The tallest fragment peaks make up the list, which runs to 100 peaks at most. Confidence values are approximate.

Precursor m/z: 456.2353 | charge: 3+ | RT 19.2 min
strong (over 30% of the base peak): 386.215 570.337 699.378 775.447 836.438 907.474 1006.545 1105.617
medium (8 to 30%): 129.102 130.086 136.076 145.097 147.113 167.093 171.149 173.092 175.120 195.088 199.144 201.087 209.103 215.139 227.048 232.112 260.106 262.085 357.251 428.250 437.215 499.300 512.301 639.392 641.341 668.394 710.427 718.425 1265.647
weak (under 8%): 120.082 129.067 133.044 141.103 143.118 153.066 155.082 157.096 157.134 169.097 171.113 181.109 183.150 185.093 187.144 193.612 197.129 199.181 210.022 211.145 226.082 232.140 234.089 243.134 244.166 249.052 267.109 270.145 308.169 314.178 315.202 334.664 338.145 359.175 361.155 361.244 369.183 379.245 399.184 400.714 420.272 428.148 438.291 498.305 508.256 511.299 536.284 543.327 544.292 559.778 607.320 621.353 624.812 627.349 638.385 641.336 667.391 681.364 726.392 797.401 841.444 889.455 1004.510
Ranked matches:
- TC(cam)VVAHEALPNR (firm, 99%)
Elemental formula: C57H95N19O18S
Intensity explained: 57%
Cleavages seen: 10 of 11
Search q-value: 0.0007
Termini: one end was not made by the enzyme
Order taken from the database: P10-N11
Peak assignments: 133.044 [immonium C(cam)] | 143.118 [int(VA-CO)] | 171.113 [int(VA)] | 171.149 [int(VV-CO)] | 173.092 [int(EA-CO)] | 175.120 [y1] | 181.109 [int(AH-CO)] | 183.150 [int(LP-CO)] | 193.612 [y3++] | 199.144 [int(VV)] | 201.087 [int(EA)] | 209.103 [int(AH)] | 211.145 [int(LP)] | 232.112 [int(C(cam)V-CO)] | 234.089 [a2] | 260.106 [int(C(cam)V)] | 262.085 [b2] | 267.109 [int(HE)] | 308.169 [int(VAH)] | 334.664 [b6++] | 338.145 [int(AHE)] | 359.175 [int(C(cam)VV)] | 361.155 [b3] | 386.215 [y3] | 399.184 [b7++] | 437.215 [int(VAHE)] | 499.300 [y4] | 570.337 [y5] | 624.812 [y11-NH3++] | 681.364 [y6-H2O] | 699.378 [y6] | 836.438 [y7] | 907.474 [y8] | 1006.545 [y9] | 1105.617 [y10] | 1265.647 [y11]

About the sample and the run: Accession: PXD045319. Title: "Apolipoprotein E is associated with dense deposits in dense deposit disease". Origin (species): Homo sapiens. FFPE kidney sections; glomeruli laser-microdissected, heat-extracted in Tris/zwittergent, reduced (TCEP), alkylated, trypsin/LysC digested; nanoLC C18 80-min gradient, DDA on Orbitrap Exploris 480 or Q Exactive HF. The sample: material: laser-microdissected glomeruli (FFPE kidney biopsy). Protein digestion was performed with trypsin.